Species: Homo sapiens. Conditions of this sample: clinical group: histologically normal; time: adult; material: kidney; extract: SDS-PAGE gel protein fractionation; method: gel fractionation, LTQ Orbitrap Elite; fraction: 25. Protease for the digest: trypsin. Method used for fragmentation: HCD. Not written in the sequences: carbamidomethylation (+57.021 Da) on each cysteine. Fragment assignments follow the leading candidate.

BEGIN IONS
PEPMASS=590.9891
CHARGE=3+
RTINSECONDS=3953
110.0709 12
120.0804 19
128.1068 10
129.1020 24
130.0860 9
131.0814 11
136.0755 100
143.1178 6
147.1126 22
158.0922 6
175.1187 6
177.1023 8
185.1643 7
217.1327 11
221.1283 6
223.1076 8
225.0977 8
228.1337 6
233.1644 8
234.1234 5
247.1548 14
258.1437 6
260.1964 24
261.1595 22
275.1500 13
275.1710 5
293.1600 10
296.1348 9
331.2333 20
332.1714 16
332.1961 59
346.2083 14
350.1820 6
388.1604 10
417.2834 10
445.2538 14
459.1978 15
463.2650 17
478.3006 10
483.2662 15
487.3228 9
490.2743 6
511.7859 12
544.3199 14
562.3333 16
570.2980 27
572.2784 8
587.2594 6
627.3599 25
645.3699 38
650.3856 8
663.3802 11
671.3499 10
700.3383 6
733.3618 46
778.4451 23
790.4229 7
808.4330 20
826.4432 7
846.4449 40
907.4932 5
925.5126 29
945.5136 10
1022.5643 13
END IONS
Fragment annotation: 147.11 -> y1 +K; 275.17 -> y2 +Q; 346.21 -> y3 +A; 483.27 -> y4 +H; 570.30 -> y5 +S; 733.36 -> y6 +Y; 846.44 -> y7 +I; 945.51 -> y8 +V; 808.43 -> y14^2+; 293.16 -> b2 +[Acetyl]-LH; 350.18 -> b3 +G; 463.27 -> b4 +L; 562.33 -> b5 +V; 663.38 -> b6 +T; 332.20 -> b6^2+; 826.44 -> b7 +Y; 925.51 -> b8 +V; 129.10 -> y1-H2O; 130.09 -> y1-NH3; 258.14 -> y2-NH3; 275.15 -> b2-H2O; 332.17 -> b3-H2O; 445.25 -> b4-H2O; 544.32 -> b5-H2O; 645.37 -> b6-H2O; 128.11 -> a1; 225.10 -> int(SH); 296.13 -> int(SHA); 388.16 -> int(YSH); 459.20 -> int(YSHA); 110.07 -> H immonium; 136.08 -> Y immonium
What it could be:
1. [Acetyl]-LHGLVTYVIYSHAQK, probability 99%
Mods: acetylation on the N-terminus
Monoisotopic mass: 1769.9465 Da
Share of listed intensity explained: 65%
From protein: Glycine N-acyltransferase (GLYAT, Q6IB77)
Organism: Homo sapiens
Order taken from the database: none